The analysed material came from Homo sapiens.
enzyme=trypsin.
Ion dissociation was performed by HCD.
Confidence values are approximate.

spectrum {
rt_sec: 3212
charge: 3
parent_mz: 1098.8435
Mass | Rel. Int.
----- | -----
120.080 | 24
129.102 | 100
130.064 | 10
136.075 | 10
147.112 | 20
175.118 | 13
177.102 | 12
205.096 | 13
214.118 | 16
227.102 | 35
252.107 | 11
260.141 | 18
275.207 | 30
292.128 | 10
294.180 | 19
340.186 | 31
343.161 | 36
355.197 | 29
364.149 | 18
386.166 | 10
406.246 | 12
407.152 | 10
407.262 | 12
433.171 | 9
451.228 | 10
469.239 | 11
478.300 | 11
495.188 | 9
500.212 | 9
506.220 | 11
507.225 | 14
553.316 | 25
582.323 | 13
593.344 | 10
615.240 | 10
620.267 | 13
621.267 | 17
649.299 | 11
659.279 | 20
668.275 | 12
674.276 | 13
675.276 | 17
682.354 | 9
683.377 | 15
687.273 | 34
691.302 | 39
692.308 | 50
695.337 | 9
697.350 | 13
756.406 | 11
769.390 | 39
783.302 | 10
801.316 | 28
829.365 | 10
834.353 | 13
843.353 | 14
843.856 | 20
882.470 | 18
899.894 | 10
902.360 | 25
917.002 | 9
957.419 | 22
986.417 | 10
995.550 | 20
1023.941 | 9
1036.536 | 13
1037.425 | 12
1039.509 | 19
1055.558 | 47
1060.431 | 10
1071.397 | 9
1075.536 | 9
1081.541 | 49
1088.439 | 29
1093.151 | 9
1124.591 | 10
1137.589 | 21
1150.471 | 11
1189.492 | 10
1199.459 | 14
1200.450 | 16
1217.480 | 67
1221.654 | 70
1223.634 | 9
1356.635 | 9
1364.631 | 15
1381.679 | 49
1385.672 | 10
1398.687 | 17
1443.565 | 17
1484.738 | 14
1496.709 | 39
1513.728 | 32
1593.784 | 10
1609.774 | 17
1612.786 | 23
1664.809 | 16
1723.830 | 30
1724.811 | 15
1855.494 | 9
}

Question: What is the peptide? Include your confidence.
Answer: GFSEEHNTWEPEKNLDC(cam)PELISEFMKK
Est. probability: 0.99
Also possible: none

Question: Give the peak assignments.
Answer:
147.112,y1 +K
275.207,y2 +K
406.246,y3 +M
553.316,y4 +F
682.354,y5 +E
769.390,y6 +S
882.470,y7 +I
995.550,y8 +L
1124.591,y9 +E
1221.654,y10 +P
1381.679,y11 +C(cam)
1496.709,y12 +D
1609.774,y13 +L
1723.830,y14 +N
1039.509,y17^2 +PEK
205.096,b2 +GF
292.128,b3 +S
687.273,b6 +EEH
801.316,b7 +N
902.360,b8 +T
1088.439,b9 +W
1217.480,b10 +E
1443.565,b12 +PE
843.353,b14^2 +KN
899.894,b15^2 +L
957.419,b16^2 +D
1037.425,b17^2 +C(cam)
1150.471,b19^2 +PE
129.102,y1-H2O
1364.631,y22-NH3^2
783.302,b7-H2O
1071.397,b9-NH3
1199.459,b10-H2O
1200.450,b10-NH3
834.353,b14-H2O^2
177.102,a2
659.279,a6
1189.492,a10
1093.151,parent-NH3^3
227.102,EP internal
252.107,HN internal
260.141,MK internal
340.186,PEL internal
343.161,NLD internal
355.197,PEK internal
364.149,FSE internal
469.239,PEKN internal
495.188,SEFM internal
500.212,C(cam)PEL internal
582.323,PEKNL internal
697.350,PEKNLD internal
120.080,Imm-F
843.856,b14^2+i

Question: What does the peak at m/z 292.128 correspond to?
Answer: m/z 292.128: b3, the first 3 residues (GFS), charge 1+.